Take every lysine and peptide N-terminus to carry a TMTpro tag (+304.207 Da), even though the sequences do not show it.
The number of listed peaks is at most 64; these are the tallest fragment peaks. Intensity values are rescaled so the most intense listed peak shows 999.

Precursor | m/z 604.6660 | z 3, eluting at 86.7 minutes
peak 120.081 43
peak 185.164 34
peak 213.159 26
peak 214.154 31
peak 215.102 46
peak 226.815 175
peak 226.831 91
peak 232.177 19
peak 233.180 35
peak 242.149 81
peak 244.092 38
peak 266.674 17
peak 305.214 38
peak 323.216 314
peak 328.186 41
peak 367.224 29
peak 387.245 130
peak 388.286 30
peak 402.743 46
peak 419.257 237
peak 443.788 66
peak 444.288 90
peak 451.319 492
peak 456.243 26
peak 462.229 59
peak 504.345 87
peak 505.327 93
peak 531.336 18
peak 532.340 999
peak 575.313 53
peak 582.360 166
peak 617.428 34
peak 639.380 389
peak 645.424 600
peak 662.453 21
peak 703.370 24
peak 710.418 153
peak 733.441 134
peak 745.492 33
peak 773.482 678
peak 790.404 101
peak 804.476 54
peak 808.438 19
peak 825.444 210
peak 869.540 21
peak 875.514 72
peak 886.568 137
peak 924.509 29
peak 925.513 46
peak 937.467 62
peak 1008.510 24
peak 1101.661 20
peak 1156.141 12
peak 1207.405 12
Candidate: SLVEAAFSQLSAER (0.90)
Mods: only the fixed ones
Chemical formula: C73[13C]7H131N19[15N]2O26
Precursor error: +0.7 ppm
Matched intensity: 12%
Backbone bonds with an ion: 8 of 13
Order not shown by the fragments: S1-L2, V3-E4, S11-R14
Peak assignments: b4 at 733.441 | y7 at 790.404 | b2 at 505.327 | b6 at 875.514 | y8 at 937.467 | y4 at 462.229 | b5 at 804.476 | y5 at 575.313 | imm F at 120.081 | tag ion at 305.214 | y6 at 703.370 | y9 at 1008.510
Probable co-eluting peptide: NIIQLVDAGMK, 3+, precursor 604.03. Ions: y1 at 451.319 | b2 at 532.340 | y2 at 582.360 | y3 at 639.380 | b3 at 645.424 | y4 at 710.418 | b4 at 773.482 | y5 at 825.444 | b5 at 886.568 | y6 at 924.509

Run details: Proteins were cut into peptides with trypsin. Mass spectrometer used: Orbitrap Fusion Lumos.